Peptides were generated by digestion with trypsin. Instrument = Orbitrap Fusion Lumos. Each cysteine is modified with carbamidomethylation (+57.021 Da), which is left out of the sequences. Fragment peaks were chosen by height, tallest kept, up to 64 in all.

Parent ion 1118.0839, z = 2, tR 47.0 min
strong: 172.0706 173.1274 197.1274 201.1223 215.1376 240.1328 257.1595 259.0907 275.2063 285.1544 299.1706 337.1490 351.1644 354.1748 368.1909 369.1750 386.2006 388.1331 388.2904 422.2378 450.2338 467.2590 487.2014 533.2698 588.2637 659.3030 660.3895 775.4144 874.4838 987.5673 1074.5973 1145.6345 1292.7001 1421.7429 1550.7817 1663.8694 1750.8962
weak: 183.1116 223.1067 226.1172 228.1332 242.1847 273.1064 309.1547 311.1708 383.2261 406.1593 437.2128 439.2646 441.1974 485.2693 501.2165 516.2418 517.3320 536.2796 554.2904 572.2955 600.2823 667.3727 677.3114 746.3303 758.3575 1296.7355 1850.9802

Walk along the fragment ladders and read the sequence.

Precursor (2+) at m/z 1118.0839: neutral mass 2234.153 Da.

y series, reading in from the C-terminus, initial value water plus a proton (19.018):
y2 275.2063: +256.1885 = maybe K + K
y3 388.2904: +113.0841 = L/I
y4 517.3320: +129.0416 = E
y5 660.3895: +143.0575 = E(+14.02)
y6 775.4144: +115.0249 = D
y7 874.4838: +99.0694 = V
y8 987.5673: +113.0835 = L/I
y9 1074.5973: +87.0300 = S
y10 1145.6345: +71.0372 = A
y11 1292.7001: +147.0656 = F
y12 1421.7429: +129.0428 = E
y13 1550.7817: +129.0388 = E
y14 1663.8694: +113.0877 = L/I
y15 1750.8962: +87.0268 = S
Final y -> MH+: 484.26 = an unread stretch

With a proton (1.007) as the starting point, the b ladder from the N-terminus reads:
b2 172.0706: +171.0633 = possibly G + N (order not shown)
b3 285.1544: +113.0838 = L/I
b4 386.2006: +101.0462 = T
b5 485.2693: +99.0687 = V
b6 572.2955: +87.0262 = S

Reading, N- to C-terminus: <gap 171.0633>LTVSLEEFASLVDE(+14.02)EL<gap 256.1885> (unresolved stretches are given as masses). Leu and Ile weigh the same, so both are written L.

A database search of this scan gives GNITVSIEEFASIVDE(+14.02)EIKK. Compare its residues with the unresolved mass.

GN accounts for the 171.0633 gap (calc. 171.064).
KK accounts for the 256.1885 gap (calc. 256.190).
Total: 2234.168 Da calculated, 2234.153 Da from the precursor.

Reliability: high
Peaks accounted for: {"368.19": "b4-H2O", "660.39": "y5", "172.07": "b2", "1550.78": "y13", "386.20": "b4", "1074.60": "y9", "1750.90": "y15", "1292.70": "y11", "467.26": "b5-H2O", "285.15": "b3", "1145.63": "y10", "275.21": "y2", "874.48": "y7", "775.41": "y6", "1421.74": "y12", "201.12": "TV internal", "388.13": "DE(+14.02)E internal", "173.13": "TV-CO internal", "388.29": "y3", "1663.87": "y14", "369.18": "b4-NH3", "215.14": "IT internal", "987.57": "y8", "259.09": "EE internal", "487.20": "VDE(+14.02)E internal", "197.13": "IT-H2O internal", "257.16": "a3", "501.22": "DE(+14.02)EI internal", "572.30": "b6", "554.29": "b6-H2O", "517.33": "y4", "273.11": "E(+14.02)E internal", "485.27": "b5", "183.11": "TV-H2O internal", "242.18": "IK internal", "406.16": "EEF internal", "667.37": "b7-H2O", "228.13": "NI internal"}